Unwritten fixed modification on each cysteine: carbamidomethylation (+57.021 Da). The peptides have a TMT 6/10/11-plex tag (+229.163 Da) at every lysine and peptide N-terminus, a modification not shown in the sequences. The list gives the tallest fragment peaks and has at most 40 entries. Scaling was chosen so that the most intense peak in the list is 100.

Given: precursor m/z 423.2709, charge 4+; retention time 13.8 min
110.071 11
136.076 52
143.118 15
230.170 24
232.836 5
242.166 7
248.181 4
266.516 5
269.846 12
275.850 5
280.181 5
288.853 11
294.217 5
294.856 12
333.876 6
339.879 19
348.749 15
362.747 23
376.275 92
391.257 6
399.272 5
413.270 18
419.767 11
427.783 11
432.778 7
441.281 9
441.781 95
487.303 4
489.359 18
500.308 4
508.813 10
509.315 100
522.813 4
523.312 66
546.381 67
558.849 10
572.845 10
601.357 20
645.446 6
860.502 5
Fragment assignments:
110.07: Imm-H
136.08: Imm-Y
230.17: cleaved tag
242.17: b2^3
275.85: b3^3
294.22: b1^2
294.86: b4^3
362.75: b2^2
376.28: y1
413.27: b3^2
432.78: b4-H2O^2
441.78: b4^2
489.36: y2
523.31: b5^2
546.38: y3
572.85: b6^2
601.36: b7^2
645.45: y4
Best hit: KHTGYVGLK
Certainty: firm
Modified residues: only the fixed ones
Intensity explained: 66%
Bond coverage: 8 of 8
Taxon: Gallus gallus
Precursor neutral mass: 1689.054 Da

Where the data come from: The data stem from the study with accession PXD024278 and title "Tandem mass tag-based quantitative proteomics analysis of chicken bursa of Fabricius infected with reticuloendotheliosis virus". The sample under study is from Gallus gallus. The sample: strain: specific-pathogen-free chicken; material: bursa of Fabricius; fraction: 8. The proteins were cleaved with trypsin. Spectra were recorded on Q Exactive Plus using HCD fragmentation.